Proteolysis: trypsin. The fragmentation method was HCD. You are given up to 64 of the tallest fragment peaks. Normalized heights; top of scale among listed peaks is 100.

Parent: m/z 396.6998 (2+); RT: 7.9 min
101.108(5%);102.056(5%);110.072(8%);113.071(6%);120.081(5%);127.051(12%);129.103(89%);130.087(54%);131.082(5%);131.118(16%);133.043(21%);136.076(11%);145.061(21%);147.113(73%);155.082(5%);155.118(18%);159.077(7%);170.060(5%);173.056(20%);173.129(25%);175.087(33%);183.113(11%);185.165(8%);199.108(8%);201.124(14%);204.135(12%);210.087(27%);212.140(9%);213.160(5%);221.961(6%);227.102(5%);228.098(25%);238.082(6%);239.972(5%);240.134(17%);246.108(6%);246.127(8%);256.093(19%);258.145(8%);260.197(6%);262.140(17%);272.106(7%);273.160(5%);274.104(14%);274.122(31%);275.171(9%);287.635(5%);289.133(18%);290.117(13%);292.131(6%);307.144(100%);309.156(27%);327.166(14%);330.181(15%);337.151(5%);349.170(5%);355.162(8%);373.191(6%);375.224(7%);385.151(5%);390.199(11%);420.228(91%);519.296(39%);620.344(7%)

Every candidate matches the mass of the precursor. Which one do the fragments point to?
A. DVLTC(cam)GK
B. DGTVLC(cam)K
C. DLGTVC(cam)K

DGTVLC(cam)K, choice B. Series b and y, matched ions: 2 for A, 7 for B and 2 for C.

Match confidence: 99%
Matched peaks:
147.113	y1
307.144	y2
420.228	y3
519.296	y4
620.344	y5
173.056	b2
274.104	b3
129.103	y1-H2O
130.087	y1-NH3
289.133	y2-H2O
290.117	y2-NH3
330.181	y6-H2O++
256.093	b3-H2O
355.162	b4-H2O
145.061	a2
246.108	a3
131.082	internal-GT-CO
159.077	internal-GT
173.129	internal-TV-CO
183.113	internal-TV-H2O
185.165	internal-VL-CO
201.124	internal-TV
213.160	internal-VL
240.134	internal-GTV-H2O
246.127	internal-LC(cam)-CO
258.145	internal-GTV
274.122	internal-LC(cam)
373.191	internal-VLC(cam)
101.108	immonium K
133.043	immonium C(cam)